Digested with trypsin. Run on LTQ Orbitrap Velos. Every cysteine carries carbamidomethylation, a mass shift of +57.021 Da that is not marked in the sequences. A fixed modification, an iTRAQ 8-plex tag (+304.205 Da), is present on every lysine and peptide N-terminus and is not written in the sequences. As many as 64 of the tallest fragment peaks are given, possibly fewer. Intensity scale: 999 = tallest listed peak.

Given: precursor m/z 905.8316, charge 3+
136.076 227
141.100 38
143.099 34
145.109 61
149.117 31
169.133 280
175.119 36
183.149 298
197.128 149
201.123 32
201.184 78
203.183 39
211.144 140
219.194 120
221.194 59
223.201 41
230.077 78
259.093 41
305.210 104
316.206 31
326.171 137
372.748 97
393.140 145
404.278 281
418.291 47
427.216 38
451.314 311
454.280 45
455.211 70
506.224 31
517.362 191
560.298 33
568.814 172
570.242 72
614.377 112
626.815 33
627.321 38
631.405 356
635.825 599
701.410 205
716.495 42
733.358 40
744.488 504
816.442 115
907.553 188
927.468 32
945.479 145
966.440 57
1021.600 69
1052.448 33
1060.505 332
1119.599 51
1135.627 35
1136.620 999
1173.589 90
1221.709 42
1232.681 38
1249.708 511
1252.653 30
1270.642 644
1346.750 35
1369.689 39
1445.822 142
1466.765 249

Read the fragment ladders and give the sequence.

Precursor neutral mass is 2714.473 Da (m/z 905.8316, charge state 3+).

y ladder from the C-terminus, baseline water + proton = 19.018:
y1 451.314: +432.296 = K(+304.21)
y2 614.377: +163.063 = Y
y3 701.410: +87.033 = S
y4 816.442: +115.032 = D
y5 945.479: +129.037 = E
y6 1060.505: +115.026 = D
y7 1173.589: +113.084 = L/I
y8 1270.642: +97.053 = P
y10 1466.765: +196.123 = a gap (could be P + V, in either order)
Delta mass, final y ion to intact peptide (MH+): 1248.72 = an unread stretch

The b series goes from the N-terminus, and its starting value is a proton (1.007):
b1 404.278: +403.271 = V with the terminal +304.21
b2 517.362: +113.084 = L/I
b3 631.405: +114.043 = N
b4 744.488: +113.083 = L/I
b5 907.553: +163.065 = Y
b6 1021.600: +114.047 = N
b7 1136.620: +115.020 = D
b8 1249.708: +113.088 = L/I
b9 1346.750: +97.042 = P
b10 1445.822: +99.072 = V

The peptide assignment is VLNIYNDIPVPIDEDSYK, for which the calculated mass is 2714.463 Da. The masses do not tell L from I, so that choice is not read from the ladders.

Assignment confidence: 99%
Matched peaks:
- 136.076: immonium Y
- 169.133: PV-CO internal
- 183.149: IP-CO internal
- 197.128: PV internal
- 211.144: IP internal
- 230.077: ND internal
- 305.210: tag ion
- 326.171: DIP internal
- 393.140: YND internal
- 404.278: b1
- 451.314: y1
- 455.211: PIDE internal
- 506.224: IYND internal
- 517.362: b2
- 570.242: PIDED internal
- 614.377: y2
- 626.815: y8-H2O++
- 627.321: y8-H2O++ isotope
- 631.405: b3
- 635.825: y8++
- 701.410: y3
- 716.495: a4
- 744.488: b4
- 816.442: y4
- 907.553: b5
- 927.468: y5-H2O
- 945.479: y5
- 1021.600: b6
- 1060.505: y6
- 1119.599: b7-NH3
- 1136.620: b7
- 1173.589: y7
- 1221.709: a8
- 1232.681: b8-NH3
- 1249.708: b8
- 1270.642: y8
- 1346.750: b9
- 1445.822: b10
- 1466.765: y10